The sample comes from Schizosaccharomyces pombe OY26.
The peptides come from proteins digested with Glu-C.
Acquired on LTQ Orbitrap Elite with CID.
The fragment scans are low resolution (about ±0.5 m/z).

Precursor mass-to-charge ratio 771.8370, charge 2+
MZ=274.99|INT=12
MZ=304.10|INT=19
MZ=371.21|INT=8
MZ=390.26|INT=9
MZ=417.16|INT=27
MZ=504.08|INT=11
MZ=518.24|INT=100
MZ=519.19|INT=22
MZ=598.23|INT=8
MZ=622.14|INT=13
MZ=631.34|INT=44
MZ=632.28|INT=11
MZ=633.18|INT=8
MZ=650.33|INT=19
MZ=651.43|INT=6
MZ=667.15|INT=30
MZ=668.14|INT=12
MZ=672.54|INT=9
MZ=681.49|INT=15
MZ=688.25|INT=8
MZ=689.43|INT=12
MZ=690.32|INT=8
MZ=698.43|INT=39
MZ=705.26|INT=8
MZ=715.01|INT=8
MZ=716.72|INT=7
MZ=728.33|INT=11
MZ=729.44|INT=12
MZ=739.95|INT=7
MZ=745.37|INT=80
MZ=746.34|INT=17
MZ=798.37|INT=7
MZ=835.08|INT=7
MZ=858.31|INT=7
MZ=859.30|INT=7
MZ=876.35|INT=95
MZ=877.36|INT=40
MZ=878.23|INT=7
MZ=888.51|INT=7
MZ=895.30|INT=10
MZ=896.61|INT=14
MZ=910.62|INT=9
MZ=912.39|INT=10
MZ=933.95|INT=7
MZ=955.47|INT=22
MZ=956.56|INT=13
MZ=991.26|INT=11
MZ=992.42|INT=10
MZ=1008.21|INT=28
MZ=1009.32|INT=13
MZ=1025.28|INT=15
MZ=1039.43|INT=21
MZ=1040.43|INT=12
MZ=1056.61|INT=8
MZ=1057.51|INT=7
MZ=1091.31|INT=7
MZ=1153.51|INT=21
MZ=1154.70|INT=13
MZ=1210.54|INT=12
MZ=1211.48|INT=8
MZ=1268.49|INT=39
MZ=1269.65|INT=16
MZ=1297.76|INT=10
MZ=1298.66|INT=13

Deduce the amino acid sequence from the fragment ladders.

Since the precursor at m/z 771.8370 has charge 2+, its neutral mass is 1541.659 Da.

y series, C-terminal residue first, counted from water plus a proton (19.018):
y2 304.10: +285.08 = a gap that could be E + R, or V + W
y3 417.16: +113.06 = L/I
y4 518.24: +101.08 = T
y5 631.34: +113.10 = L/I
y6 745.37: +114.03 = N
y7 876.35: +130.98 = M
y8 1039.43: +163.08 = Y
y9 1153.51: +114.08 = N
y10 1268.49: +114.98 = D
What remains between the final y ion and the whole peptide (MH+)? 274.18 = a gap that could be C(+57.02) + N, or H + H

The b series is read from the N-terminus and starts from a proton (1.007):
b2 274.99: +273.98 = a gap that could be C(+57.02) + N, or H + H
b4 504.08: +229.09 = a gap that could be D + N, or K/Q + T
b5 667.15: +163.07 = Y
b6 798.37: +131.22 = M
b8 1025.28: +226.91 = a gap that could be A + R, or K/Q + V, or L/I + N

That gives [gap 273.98]DNYMNLTL[gap 285.08]; these steps do not settle the rest. Leu and Ile weigh the same, so both are written L.

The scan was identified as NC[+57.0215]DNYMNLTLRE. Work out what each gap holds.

273.98: NC[+57.0215], 274.074 by calculation
285.08: RE, 285.144 by calculation
Whole peptide: calculated 1541.660 Da, measured 1541.659.

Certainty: 0.99
Identified fragments:
y2 304.10
y3 417.16
y4 518.24
y5 631.34
y6 745.37
y7 876.35
y8 1039.43
y9 1153.51
y10 1268.49
y11^2 715.01
b2 274.99
b4 504.08
b5 667.15
b6 798.37
b8 1025.28
b11^2 698.43
y6-17 728.33
y7-18 858.31
y7-17 859.30
b7-17 895.30
b8-17 1008.21
y4+i 519.19
y5+i 632.28
b5+i 668.14
y6+i 746.34
y7+i 877.36
b8-17+i 1009.32
y8+i 1040.43
y9+i 1154.70
y10+i 1269.65